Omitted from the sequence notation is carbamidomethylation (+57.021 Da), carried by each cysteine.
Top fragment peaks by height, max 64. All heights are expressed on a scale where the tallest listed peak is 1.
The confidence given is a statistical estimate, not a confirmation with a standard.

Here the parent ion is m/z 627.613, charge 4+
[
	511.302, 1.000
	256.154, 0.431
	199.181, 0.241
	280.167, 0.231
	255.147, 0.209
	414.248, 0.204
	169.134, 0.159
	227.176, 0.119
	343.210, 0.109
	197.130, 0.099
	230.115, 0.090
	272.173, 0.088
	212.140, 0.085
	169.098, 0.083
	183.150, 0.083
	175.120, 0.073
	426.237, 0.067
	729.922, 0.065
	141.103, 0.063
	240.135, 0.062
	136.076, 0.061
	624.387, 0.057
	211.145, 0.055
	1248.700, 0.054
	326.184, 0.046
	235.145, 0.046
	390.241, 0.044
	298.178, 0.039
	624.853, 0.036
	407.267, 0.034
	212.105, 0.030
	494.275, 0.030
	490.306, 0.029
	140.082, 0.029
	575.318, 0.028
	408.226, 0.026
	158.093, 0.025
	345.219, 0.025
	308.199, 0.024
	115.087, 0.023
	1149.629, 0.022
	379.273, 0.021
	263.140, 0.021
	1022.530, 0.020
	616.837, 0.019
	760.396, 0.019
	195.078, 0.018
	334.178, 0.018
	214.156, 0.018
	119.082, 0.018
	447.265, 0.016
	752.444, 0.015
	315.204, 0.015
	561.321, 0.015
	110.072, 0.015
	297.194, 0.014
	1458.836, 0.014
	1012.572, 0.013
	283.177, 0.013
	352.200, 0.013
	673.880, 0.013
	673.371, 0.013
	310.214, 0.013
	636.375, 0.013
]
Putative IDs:
- LLYVALAHMHVPLPVTQLPAAPR	0.99
Organism: Homo sapiens
Order not shown by the fragments: V4-M9, P12-L13, P14-T16
What each peak is:
| m/z | ion |
|---|---|
| 110.072 | H immonium |
| 136.076 | Y immonium |
| 141.103 | int. PA-CO |
| 158.093 | y1-NH3 |
| 169.098 | int. PA |
| 169.134 | int. VP-CO |
| 175.120 | y1 |
| 183.150 | int. PL-CO |
| 197.130 | int. VP |
| 199.181 | a2 |
| 211.145 | int. PL |
| 212.105 | int. TQ-H2O |
| 227.176 | b2 |
| 230.115 | int. TQ |
| 235.145 | int. YV-CO |
| 240.135 | int. PAA |
| 255.147 | y2-NH3 |
| 256.154 | y5++ |
| 263.140 | int. YV |
| 272.173 | y2 |
| 280.167 | int. PVT-H2O |
| 298.178 | int. PVT |
| 308.199 | int. PLP |
| 310.214 | int. VPL |
| 326.184 | y3-NH3 |
| 334.178 | int. YVA |
| 343.210 | y3 |
| 390.241 | b3 |
| 407.267 | int. VPLP |
| 414.248 | y4 |
| 426.237 | int. PVTQ |
| 447.265 | int. LYVA |
| 494.275 | y5-NH3 |
| 511.302 | y5 |
| 575.318 | b10++ |
| 624.387 | y6 |
| 624.853 | b11++ |
| 636.375 | int. PLPVTQ |
| 729.922 | b13++ |
| 752.444 | y7 |
| 1012.572 | b9 |
| 1149.629 | b10 |
| 1248.700 | b11 |
| 1458.836 | b13 |

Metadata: This sample is of Homo sapiens origin. Spectra were acquired by HCD fragmentation.